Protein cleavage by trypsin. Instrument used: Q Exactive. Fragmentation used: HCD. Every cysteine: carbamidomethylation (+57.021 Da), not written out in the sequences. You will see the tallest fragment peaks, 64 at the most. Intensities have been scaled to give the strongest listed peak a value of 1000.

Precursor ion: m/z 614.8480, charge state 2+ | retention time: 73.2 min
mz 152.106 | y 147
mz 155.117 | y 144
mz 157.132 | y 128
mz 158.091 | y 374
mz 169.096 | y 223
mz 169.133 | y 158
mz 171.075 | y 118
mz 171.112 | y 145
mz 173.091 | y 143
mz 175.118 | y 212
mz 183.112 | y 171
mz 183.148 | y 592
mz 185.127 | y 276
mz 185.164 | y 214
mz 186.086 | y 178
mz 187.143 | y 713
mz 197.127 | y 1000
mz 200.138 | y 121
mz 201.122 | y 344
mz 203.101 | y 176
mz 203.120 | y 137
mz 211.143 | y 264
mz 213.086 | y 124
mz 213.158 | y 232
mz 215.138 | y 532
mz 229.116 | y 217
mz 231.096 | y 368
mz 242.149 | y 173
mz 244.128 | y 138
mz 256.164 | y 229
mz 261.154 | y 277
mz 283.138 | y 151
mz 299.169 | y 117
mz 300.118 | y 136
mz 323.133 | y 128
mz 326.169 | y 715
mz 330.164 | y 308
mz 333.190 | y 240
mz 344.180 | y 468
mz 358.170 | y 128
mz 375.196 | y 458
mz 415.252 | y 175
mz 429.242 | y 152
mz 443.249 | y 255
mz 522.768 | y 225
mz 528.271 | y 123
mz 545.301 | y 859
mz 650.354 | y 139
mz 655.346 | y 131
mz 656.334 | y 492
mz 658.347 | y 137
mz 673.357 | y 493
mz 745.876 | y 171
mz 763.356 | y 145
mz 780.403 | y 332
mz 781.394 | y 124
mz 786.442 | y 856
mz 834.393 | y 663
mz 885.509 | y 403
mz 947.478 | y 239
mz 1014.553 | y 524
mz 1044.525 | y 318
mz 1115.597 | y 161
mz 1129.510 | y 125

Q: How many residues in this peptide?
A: 11 residues in total.

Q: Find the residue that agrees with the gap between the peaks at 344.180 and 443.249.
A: For a gap of 99.069, the match is valine (V), with residue mass 99.068.

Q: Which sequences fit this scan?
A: LTEVLQGLNNK (99%)

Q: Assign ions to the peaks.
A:
- internal QG-CO, 158.091
- internal GL, 171.112
- internal VL-CO, 185.164
- internal QG, 186.086
- a2, 187.143
- b2-H2O, 197.127
- internal EV-CO, 201.122
- internal TE-CO, 203.101
- internal TE-H2O, 213.086
- internal VL, 213.158
- b2, 215.138
- internal EV, 229.116
- internal TE, 231.096
- internal LQ, 242.149
- y2-NH3, 244.128
- y2, 261.154
- internal LQG, 299.169
- b3-H2O, 326.169
- internal TEV, 330.164
- b3, 344.180
- y3-NH3, 358.170
- y3, 375.196
- a4, 415.252
- b4, 443.249
- y5-NH3, 528.271
- y5, 545.301
- y6-NH3, 656.334
- y6, 673.357
- y7, 786.442
- y8, 885.509
- y9, 1014.553
- y10, 1115.597